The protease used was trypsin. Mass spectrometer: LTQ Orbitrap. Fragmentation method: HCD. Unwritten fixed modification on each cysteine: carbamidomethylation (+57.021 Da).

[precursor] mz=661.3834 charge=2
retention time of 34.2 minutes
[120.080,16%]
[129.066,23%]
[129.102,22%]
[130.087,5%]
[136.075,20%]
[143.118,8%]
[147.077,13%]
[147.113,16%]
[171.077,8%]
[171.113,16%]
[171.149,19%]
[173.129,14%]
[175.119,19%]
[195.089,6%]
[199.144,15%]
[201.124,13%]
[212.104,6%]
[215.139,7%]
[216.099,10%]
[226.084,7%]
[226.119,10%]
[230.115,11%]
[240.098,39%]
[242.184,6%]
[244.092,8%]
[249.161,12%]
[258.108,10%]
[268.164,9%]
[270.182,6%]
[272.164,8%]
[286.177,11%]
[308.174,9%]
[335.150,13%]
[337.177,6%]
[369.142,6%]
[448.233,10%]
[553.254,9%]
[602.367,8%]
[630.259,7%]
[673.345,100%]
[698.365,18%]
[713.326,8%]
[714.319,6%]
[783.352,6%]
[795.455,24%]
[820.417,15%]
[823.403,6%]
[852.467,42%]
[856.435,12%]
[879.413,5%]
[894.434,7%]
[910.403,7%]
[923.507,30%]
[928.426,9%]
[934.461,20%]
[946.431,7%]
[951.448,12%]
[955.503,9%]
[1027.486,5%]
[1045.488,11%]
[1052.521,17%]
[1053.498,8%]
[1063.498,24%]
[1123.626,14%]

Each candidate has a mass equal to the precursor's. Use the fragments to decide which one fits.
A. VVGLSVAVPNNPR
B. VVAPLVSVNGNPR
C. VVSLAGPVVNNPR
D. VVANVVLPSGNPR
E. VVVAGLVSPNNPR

Choice C (VVSLAGPVVNNPR).

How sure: confident
Peak identities: y1 at 175.119 | y7 at 795.455 | y8 at 852.467 | y9 at 923.507 | y11 at 1123.626 | b2 at 199.144 | b3 at 286.177 | b3-H2O at 268.164 | a2 at 171.149 | int. AGP at 226.119